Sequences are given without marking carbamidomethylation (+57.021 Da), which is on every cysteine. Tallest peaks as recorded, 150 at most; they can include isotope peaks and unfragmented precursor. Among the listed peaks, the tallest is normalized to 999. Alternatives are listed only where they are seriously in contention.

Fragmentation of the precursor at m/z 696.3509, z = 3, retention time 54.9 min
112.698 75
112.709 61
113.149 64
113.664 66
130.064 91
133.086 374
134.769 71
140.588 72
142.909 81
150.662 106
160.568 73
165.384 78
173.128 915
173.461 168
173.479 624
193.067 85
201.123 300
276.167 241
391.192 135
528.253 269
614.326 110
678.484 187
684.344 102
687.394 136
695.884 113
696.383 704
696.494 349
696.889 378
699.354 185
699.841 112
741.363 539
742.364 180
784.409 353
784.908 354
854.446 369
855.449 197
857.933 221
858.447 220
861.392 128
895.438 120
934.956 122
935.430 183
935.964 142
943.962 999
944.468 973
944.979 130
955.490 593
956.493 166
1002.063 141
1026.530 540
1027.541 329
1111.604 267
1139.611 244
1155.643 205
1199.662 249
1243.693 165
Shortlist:
* TVGDFGLEELATLNVHDTR | 99%
Molecular formula: C90H143N25O32 | Error: -1.1 ppm | Cleavages seen: 12 of 18 | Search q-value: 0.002 | Observed mass: 2086.031 Da | Residues whose order the peaks leave open: T1-V2, G3-D4, G6-L7, N14-V15, T18-R19
Ions assigned:
ion	m/z
y2+	276.17
y3+	391.19
y4+	528.25
y6+	741.36
y7+	854.45
y8+	955.49
y9+	1026.53
y10+	1139.61
y12++	699.35
y14++	784.41
y15++	857.93
y17++	943.96
b2+	201.12
y17-H2O++	934.96
a2+	173.13
y6+ isotope	742.36
y14++ isotope	784.91
y7+ isotope	855.45
y17++ isotope	944.47
y8+ isotope	956.49
y9+ isotope	1027.54

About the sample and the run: The sample is from Schizosaccharomyces japonicus. Experimental condition: material: vegetative cells; genotype: Pab2-TurboID fusion; treatment: bait: Pab2-TurboID proximity labeling; extract: streptavidin enrichment of biotinylated proteins. Proteolytic enzyme: trypsin. Precursors were fragmented using HCD; instrument: Orbitrap Fusion.